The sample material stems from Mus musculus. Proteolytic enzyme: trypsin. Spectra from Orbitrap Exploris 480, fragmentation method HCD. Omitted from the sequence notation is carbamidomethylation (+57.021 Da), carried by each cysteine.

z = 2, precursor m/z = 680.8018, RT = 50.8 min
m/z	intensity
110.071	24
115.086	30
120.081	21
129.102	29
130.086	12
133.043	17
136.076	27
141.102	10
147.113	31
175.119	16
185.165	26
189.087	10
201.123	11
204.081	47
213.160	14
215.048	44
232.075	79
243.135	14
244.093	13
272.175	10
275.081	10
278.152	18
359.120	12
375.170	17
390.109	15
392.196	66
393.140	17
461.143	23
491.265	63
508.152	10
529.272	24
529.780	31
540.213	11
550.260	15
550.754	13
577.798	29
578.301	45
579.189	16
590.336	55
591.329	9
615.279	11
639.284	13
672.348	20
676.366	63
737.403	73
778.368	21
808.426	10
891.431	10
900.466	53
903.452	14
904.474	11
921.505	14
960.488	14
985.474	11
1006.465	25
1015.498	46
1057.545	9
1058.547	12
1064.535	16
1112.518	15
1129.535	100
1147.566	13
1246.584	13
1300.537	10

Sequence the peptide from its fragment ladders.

The precursor ion (m/z 680.8018, charge 2+) has a neutral mass of 1359.589 Da.

Beginning at water plus a proton (19.018), read the y ions from the C-terminus:
y1 147.113: +128.095 = K
y2 278.152: +131.039 = M
y3 392.196: +114.044 = N
y4 491.265: +99.069 = V
y5 590.336: +99.071 = V
y6 737.403: +147.067 = F
y7 900.466: +163.063 = Y
y8 1015.498: +115.032 = D
y9 1129.535: +114.037 = N
Mass difference, last y ion to MH+: 231.06 = a gap, perhaps A + C(+57.02)

Series: b; read from: N-terminus; start: a proton (1.007):
b2 232.075: +231.068 = a gap, perhaps A + C(+57.02)
b4 461.143: +229.068 = a gap, perhaps D + N

Combined: [gap 231.068]NDYFVVNMK. These steps give only the mass of each gap.

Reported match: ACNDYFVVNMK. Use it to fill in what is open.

231.068 = AC[Carbamidomethyl] (calculated 231.068)
Calculated mass 1359.595 Da; observed 1359.589 Da.

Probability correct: 90%
Assignments: 120.08 (immonium F), 129.10 (y1-18), 130.09 (y1-17), 133.04 (immonium C(cam)), 136.08 (immonium Y), 147.11 (y1), 204.08 (a2), 232.08 (b2), 275.08 (int(CN)), 278.15 (y2), 375.17 (y3-17), 390.11 (int(CND)), 392.20 (y3), 393.14 (int(NDY)), 461.14 (b4), 491.27 (y4), 540.21 (int(NDYF)), 590.34 (y5), 737.40 (y6), 900.47 (y7), 1015.50 (y8), 1112.52 (y9-17), 1129.54 (y9)